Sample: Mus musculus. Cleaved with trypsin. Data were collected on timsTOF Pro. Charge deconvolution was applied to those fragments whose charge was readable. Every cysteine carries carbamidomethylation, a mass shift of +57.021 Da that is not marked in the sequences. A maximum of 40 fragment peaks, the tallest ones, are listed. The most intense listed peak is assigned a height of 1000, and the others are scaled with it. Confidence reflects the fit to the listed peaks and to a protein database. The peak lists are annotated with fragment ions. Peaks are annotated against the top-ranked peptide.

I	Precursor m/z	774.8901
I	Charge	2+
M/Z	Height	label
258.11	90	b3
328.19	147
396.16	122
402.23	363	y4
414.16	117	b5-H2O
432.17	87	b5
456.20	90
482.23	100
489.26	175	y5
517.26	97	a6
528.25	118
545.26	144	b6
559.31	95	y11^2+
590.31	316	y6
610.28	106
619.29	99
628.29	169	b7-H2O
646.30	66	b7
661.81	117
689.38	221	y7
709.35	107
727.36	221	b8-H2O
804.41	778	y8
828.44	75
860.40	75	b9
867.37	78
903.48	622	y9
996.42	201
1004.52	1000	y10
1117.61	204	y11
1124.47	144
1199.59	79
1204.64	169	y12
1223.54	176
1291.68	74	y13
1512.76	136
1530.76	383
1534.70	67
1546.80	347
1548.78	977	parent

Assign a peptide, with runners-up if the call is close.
{"ADASSLTVDVTSPASK": "high, 99%"}

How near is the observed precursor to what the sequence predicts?
That is an error of -1.4 ppm, since the calculated m/z is 774.8912.

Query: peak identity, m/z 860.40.
m/z 860.40 is identified as b9, representing the first 9 residues (ADASSLTVD), charge 1+.